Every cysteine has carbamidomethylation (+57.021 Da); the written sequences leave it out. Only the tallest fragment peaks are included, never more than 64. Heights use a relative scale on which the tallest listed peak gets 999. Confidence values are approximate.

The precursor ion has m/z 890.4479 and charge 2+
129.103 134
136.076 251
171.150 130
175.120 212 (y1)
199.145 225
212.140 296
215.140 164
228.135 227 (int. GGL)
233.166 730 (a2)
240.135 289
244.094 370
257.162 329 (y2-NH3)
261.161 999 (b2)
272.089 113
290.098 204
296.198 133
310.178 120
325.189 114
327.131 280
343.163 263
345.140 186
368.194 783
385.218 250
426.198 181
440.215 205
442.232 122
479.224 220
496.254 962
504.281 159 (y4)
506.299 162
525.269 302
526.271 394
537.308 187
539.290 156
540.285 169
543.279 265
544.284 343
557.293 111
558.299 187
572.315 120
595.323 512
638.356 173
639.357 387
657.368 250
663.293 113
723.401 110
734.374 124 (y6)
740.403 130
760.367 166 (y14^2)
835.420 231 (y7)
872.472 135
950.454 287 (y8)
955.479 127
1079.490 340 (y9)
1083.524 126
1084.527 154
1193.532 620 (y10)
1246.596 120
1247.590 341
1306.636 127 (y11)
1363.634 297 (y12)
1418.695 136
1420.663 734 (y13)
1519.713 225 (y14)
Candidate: LFVGGLNEDTTEETVR (99%)
Elemental formula: C76H122N20O29; Theoretical neutral mass: 1778.8687 Da; Precursor mass error: +7.1 ppm; Bond coverage: 11 of 15; Protein: RRM domain-containing protein (NEMVEDRAFT_v1g54798, A7SIE8); Order not fixed by the main ion series: L1-F2, T11-E12, E13-V15

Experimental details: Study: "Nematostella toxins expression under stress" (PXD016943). The sample derives from Nematostella vectensis. Three female polyps per tube frozen in liquid nitrogen, lysed in 8 M urea/400 mM ammonium bicarbonate, centrifuged, BCA assay; 10 µg protein analysed by LC-MS/MS on Q Exactive Plus, label-free quantification, technical triplicates. Conditions of this sample: material: whole polyps (3 females pooled); strain: North Carolina population; treatment: control (20 °C, normal conditions). Protein digestion was performed with trypsin. The peptide ions were fragmented by HCD.